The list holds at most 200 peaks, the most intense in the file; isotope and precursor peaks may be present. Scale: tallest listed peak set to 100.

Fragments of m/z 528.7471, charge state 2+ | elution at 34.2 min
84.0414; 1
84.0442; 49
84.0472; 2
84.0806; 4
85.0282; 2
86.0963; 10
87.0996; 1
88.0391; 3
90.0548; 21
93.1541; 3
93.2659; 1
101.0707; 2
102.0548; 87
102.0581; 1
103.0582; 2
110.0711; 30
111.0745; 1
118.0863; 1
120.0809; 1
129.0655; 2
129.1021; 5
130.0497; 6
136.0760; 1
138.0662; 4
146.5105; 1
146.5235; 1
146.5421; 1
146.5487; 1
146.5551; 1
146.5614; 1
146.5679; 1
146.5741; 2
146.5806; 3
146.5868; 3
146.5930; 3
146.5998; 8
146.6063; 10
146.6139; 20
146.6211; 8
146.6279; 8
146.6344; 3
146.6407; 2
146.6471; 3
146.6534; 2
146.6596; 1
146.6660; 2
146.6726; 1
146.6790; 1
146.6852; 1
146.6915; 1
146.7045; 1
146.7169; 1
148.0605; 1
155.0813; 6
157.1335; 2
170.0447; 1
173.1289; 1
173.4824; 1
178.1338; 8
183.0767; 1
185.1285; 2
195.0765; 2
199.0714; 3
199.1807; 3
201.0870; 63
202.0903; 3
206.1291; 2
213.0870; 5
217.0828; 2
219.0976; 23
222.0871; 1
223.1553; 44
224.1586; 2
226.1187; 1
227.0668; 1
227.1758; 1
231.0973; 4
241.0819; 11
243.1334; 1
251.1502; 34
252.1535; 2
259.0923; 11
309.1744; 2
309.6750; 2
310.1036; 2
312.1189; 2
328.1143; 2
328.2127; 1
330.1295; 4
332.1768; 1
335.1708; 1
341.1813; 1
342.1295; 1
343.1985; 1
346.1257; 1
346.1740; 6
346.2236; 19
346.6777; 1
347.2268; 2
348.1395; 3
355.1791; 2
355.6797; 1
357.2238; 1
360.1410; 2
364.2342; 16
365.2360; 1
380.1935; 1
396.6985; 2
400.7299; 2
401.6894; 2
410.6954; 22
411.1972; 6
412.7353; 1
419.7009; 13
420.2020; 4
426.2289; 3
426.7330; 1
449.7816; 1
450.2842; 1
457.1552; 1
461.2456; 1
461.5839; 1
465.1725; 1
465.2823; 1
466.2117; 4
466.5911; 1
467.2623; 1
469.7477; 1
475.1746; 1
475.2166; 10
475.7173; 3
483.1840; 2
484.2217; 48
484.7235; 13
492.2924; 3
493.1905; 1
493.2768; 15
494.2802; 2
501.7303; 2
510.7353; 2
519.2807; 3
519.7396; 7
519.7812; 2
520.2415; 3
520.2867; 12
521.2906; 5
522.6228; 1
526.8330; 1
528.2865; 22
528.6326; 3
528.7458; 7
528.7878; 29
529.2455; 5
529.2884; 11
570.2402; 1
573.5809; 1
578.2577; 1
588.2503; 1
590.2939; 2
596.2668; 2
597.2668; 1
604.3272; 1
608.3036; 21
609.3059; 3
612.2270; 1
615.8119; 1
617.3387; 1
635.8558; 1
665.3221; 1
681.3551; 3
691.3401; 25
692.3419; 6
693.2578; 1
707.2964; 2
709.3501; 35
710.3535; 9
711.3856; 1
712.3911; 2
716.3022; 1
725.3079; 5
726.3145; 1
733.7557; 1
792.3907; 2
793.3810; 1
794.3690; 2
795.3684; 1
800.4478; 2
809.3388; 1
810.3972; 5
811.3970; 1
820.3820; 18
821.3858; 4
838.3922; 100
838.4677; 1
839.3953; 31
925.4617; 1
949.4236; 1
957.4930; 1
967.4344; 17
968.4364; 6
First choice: HIIEDTEEA, high
PTMs: none
Explained intensity: 73%
Backbone bonds with an ion: 7 of 8
Protein: Methionine synthase (MTR, Q99707)
Residues: 686-694
Protein's organism: Homo sapiens
Measured neutral mass: 1055.480 Da
Residues whose order the peaks leave open: H1-I2
Labelled peaks:
b7 838.39
imm. E 102.05
y2-18 201.09
imm. E-18 84.04
b8^2+ 484.22
a2 223.16
b6 709.35
b2 251.15
b7 iso1 839.40
imm. H 110.07
b6-18 691.34
y2 219.10
b7-18^2+ 410.70
y1 90.05
b5 608.30
b3-18 346.22
b7-18 820.38
b8 967.43
b3 364.23
b4 493.28
b7^2+ 419.70
b8^2+ iso1 484.72
internal EE 259.09
internal EE-18 241.08
imm. L/I 86.10
b8-18^2+ 475.22
b6 iso1 710.35
precursor-18^2+ 519.74
precursor^2+ 528.75
b8 iso1 968.44
b6-18^2+ 346.17
b6-18 iso1 692.34
b7-18^2+ iso1 411.20
precursor^2+ iso1 529.25
a7 810.40
internal TE-18 213.09
internal TE 231.10
b7-18 iso1 821.39
y3-18 330.13
b7^2+ iso1 420.20
precursor-18^2+ iso1 520.24
b5 iso1 609.31
internal DT-18 199.07
imm. D 88.04
y2-18 iso1 202.09
a6 681.36
b8-18^2+ iso1 475.72
y3 348.14
internal II-28 199.18
a2 iso1 224.16
b6^2+ 355.18
b3-18 iso1 347.23
b2 iso1 252.15
internal TEE 360.14
b5-18 590.29
b4 iso1 494.28
imm. E iso1 103.06
internal DT 217.08
internal EDT-18 328.11
imm. H iso1 111.07
internal II 227.18
internal TEE-18 342.13
a7 iso1 811.40
b8-18 949.42
b3 iso1 365.24
b6-18^2+ iso1 346.68
a4 465.28
internal IE 243.13
b6^2+ iso1 355.68
y6 693.26
imm. L/I iso1 87.10
internal EDT 346.13

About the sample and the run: The sample derives from Homo sapiens. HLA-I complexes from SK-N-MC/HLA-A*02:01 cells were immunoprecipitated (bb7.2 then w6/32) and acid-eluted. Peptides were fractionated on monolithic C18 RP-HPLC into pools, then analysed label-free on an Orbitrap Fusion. Recorded for this sample: run type: fraction series; strain: SK-N-MC expressing HLA-A*02:01; material: cells; health: Ewing sarcoma; treatment: interferon gamma; dose: 100 IU/mL; time: 24 h; extract: HLA class I peptides (bb7.2 immunoprecipitation); fraction: 1. The analysis was done without digesting the sample with a protease. Setup: Orbitrap Fusion, HCD.